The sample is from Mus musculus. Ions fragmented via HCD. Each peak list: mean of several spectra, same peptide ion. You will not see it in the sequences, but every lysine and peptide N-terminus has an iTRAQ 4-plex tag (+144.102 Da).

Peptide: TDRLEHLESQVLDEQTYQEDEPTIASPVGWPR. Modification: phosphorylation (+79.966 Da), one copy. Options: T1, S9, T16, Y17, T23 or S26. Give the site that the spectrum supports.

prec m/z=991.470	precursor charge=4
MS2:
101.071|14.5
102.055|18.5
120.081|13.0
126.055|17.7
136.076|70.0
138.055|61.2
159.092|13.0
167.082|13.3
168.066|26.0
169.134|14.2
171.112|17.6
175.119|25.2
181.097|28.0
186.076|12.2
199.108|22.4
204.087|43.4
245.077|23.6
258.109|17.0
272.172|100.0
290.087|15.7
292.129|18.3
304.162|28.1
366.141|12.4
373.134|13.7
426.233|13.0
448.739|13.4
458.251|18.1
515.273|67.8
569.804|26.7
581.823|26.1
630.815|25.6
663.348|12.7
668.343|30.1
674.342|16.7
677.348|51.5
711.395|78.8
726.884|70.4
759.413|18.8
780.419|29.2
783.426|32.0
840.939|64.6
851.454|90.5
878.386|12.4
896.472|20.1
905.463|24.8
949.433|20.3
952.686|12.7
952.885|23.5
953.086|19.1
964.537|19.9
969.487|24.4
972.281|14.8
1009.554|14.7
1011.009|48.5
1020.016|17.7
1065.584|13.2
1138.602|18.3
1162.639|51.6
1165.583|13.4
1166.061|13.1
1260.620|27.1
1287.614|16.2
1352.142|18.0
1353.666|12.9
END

S26 carries the modification: TDRLEHLESQVLDEQTYQEDEPTIAS[Phospho]PVGWPR. Ion evidence (y7 at 878.386 and y8 at 949.433) fits S26, not T23. A fit to y11++ at 630.815, y8 at 949.433 and y11 at 1260.620 is obtained with S26 and not with Y17. y11++ at 630.815, y8 at 949.433 and y11 at 1260.620 can be explained by S26 but not by T16.

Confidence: near certain, 99%
Annotated peaks: 272.172 [y2], 851.454 [y8-H3PO4], 711.395 [y6], 726.884 [b11++], 136.076 [Y immonium], 515.273 [y4], 840.939 [b13++], 1162.639 [y11-H3PO4], 677.348 [b10++], 1011.009 [b16-H2O++], 783.426 [b12++], 668.343 [b10-H2O++], 780.419 [y7-H3PO4], 181.097 [int. PT-H2O], 1260.620 [y11], 569.804 [b8++], 581.823 [y11-H3PO4++], 630.815 [y11++], 175.119 [y1], 905.463 [b14++], 969.487 [b15++], 245.077 [int. DE], 199.108 [int. PT], 949.433 [y8], 896.472 [b6], 964.537 [y9-H3PO4], 759.413 [b5], 102.055 [E immonium], 292.129 [int. YQ], 1138.602 [b8], 458.251 [y3], 1352.142 [b21++], 1020.016 [b16++], 171.112 [int. PT-CO], 258.109 [int. EQ], 1287.614 [b20++], 1009.554 [b7], 101.071 [Q immonium], 373.134 [int. DEQ], 1165.583 [b18++], 448.739 [b6++], 1065.584 [y10-H3PO4], 159.092 [W immonium], 426.233 [y8-H3PO4++], 878.386 [y7]